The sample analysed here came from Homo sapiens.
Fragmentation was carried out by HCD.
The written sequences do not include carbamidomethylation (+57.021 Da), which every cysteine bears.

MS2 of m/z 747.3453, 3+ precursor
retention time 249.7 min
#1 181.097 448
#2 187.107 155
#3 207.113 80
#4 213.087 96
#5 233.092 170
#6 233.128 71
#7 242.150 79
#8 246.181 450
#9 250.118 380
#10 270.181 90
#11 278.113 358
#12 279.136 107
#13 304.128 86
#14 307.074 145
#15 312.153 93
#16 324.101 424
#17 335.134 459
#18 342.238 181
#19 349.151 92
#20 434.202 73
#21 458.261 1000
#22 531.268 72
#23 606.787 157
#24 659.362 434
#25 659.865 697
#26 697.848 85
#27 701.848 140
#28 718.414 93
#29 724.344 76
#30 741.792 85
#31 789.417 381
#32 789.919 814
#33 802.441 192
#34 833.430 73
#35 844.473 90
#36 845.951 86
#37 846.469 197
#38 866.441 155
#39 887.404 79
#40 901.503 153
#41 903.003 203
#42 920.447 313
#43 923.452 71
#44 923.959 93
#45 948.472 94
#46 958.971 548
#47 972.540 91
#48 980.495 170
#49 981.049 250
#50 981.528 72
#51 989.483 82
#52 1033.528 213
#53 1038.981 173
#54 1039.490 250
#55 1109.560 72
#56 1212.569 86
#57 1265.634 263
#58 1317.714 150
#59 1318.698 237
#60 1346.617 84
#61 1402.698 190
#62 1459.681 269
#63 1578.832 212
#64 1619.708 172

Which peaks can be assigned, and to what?
y2+ +VK 246.18
y4+ +PD 458.26
y6+ +FI 718.41
y7+ +D 833.43
y8+ +F 980.50
y9+ +E 1109.56
y11+ +GV 1265.63
y12+ +H 1402.70
y12++ 701.85
y15++ +ETV 866.44
y16++ +N 923.45
y17++ +A 958.97
y18++ +C 1038.98
b2+ +YC 324.10
PDV internal 312.15
y16++ M+1 923.96
y18++ M+1 1039.49

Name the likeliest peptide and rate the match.
YCANETVHGVEFDFIPDVK
Certainty: confident, 99%

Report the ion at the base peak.
m/z 458.261 is identified as y4+, representing the last 4 residues (PDVK), charge 1+.